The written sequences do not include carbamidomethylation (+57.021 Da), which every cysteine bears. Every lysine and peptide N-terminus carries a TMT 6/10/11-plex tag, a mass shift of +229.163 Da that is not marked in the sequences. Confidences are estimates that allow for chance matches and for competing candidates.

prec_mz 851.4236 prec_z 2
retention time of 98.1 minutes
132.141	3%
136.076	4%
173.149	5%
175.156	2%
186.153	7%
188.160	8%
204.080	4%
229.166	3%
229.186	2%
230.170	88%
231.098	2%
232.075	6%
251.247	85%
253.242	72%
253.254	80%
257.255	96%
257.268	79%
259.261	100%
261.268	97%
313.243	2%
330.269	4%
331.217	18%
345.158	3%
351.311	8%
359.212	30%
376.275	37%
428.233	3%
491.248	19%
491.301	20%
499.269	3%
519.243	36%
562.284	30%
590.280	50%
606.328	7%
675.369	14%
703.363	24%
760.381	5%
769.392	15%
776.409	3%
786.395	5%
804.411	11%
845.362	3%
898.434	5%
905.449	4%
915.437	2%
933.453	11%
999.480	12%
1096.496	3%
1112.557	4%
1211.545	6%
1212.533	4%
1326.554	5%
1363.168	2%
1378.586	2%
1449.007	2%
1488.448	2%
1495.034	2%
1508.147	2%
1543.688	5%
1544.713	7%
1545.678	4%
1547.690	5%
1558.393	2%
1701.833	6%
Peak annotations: 376.275 [y1 +K]; 491.301 [y2 +D]; 606.328 [y3 +D]; 769.392 [y4 +Y]; 898.434 [y5 +E]; 999.480 [y6 +T]; 1112.557 [y7 +I]; 359.212 [b1 +E]; 519.243 [b2 +C]; 590.280 [b3 +A]; 703.363 [b4 +I]; 804.411 [b5 +T]; 933.453 [b6 +E]; 1211.545 [b8 +YD]; 786.395 [b5-H2O]; 915.437 [b6-H2O]; 331.217 [a1]; 491.248 [a2]; 562.284 [a3]; 675.369 [a4]; 1701.833 [precursor]; 345.158 [int CAI]; 136.076 [immonium Y]; 230.170 [cleaved tag]
Potential peptides:
#1 ECAITEYDDK [very strong]
Molecular formula: C67[13C]8H118N14[15N]2O26S | Calculated monoisotopic mass: 1700.8333 Da | Source protein: Uncharacterized protein (MGAL_10B048533, A0A8B6GGM7) | Observed mass: 1700.833 Da | Order not shown by the fragments: none

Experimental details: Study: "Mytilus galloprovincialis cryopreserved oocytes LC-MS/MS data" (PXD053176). The biological material was derived from Mytilus galloprovincialis. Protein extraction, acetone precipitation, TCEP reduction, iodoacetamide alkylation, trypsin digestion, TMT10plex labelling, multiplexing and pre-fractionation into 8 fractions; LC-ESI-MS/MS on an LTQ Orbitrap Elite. The sample: material: oocytes; multiplexed conditions: seawater control, DMSO 1.5 M, ethylene glycol 1.5 M, each cryoprotectant with flash freezing or monitored slow freezing; fraction: 1. Digestion: trypsin. The experiment used LTQ Orbitrap Elite as its mass spectrometer.